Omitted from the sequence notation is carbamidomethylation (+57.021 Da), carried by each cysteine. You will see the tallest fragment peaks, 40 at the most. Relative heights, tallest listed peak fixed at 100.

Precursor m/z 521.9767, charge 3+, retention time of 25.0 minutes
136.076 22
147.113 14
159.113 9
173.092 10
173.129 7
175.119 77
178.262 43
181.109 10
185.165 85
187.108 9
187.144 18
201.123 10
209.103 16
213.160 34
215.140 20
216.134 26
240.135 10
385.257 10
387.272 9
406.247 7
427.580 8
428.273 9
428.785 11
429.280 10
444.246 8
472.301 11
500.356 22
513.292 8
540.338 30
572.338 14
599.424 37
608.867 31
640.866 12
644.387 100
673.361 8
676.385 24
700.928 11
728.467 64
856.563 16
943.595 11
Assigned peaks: y1 +R = 175.119; y3 +PL = 385.257; y9++ = 572.338; y10++ +H = 640.866; y10+++ = 427.580; y11++ +A = 676.385; b2 +VI = 213.160; y9-CH4SO++ = 540.338; y10-CH4SO++ = 608.867; y11-CH4SO++ = 644.387; a2 = 185.165
Hits: {"VIAHTQM(ox)RLLPLR": 0.90}
Error: +0.2 ppm | Explained intensity: 48% | Cleavages seen: 5 of 12 | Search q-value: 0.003

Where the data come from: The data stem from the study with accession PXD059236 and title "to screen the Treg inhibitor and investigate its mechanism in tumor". Sampled organism(s): Homo sapiens. 293T-RUNX1-Clu-Myc cells pretreated with MG132 (5 µM, 1 h), then Lac for 6 h; anti-RUNX1 or IgG immunoprecipitation, SDS-PAGE with silver staining, gel strips cut into 2 mm slices, in-gel digestion; Orbitrap Fusion Lumos LC-MS/MS. Experimental condition: strain: HEK293T expressing RUNX1-Clu-Myc; genotype: overexpression of RUNX1-Clu-Myc; treatment: MG132 then Lanatoside C; dose: MG132 5 µM; time: MG132 1 h, then Lanatoside C 6 h. Proteolytic enzyme: trypsin. Note that the data were acquired on Orbitrap Fusion Lumos with HCD fragmentation.